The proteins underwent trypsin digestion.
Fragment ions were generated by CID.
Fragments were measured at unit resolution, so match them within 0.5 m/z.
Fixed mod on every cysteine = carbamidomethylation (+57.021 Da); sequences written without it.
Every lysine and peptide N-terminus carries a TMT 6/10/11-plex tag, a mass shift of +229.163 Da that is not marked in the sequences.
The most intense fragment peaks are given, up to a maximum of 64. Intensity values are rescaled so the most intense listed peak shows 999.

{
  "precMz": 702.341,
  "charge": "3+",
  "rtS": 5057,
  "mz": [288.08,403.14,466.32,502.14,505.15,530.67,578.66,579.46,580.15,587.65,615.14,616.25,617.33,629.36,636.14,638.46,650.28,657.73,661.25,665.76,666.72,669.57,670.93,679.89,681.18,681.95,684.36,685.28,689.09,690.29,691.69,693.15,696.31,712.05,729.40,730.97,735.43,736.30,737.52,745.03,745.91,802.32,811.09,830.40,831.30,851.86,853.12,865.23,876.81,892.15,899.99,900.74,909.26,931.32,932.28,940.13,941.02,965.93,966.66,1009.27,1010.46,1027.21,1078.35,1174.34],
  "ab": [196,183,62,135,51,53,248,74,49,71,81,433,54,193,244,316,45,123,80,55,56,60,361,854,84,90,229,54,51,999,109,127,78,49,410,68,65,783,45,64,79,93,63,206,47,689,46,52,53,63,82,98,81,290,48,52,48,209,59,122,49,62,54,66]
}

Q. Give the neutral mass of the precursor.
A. It is 2104.001 Da, since (m/z − 1.00728) × 3 gives that value.

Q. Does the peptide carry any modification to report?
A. No, none.

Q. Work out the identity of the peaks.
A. 288.08 [y2], 403.14 [y3], 466.32 [y8++], 502.14 [y4], 578.66 [b7-H2O++], 587.65 [b7++], 616.25 [y5], 617.33 [y5 isotope], 629.36 [b8-H2O++], 638.46 [b8++], 679.89 [b9-H2O++], 729.40 [y6], 736.30 [b10-H2O++], 802.32 [b11++], 830.40 [y7], 831.30 [y7 isotope], 851.86 [b12++], 909.26 [b13++], 931.32 [y8], 932.28 [y8 isotope], 965.93 [b14++], 1009.27 [b6-H2O], 1010.46 [b6-H2O isotope], 1027.21 [b6], 1078.35 [y9], 1174.34 [b7]

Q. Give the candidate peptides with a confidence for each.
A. YECEESFTTLNVDIR, probability 99%

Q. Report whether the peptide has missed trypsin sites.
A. None.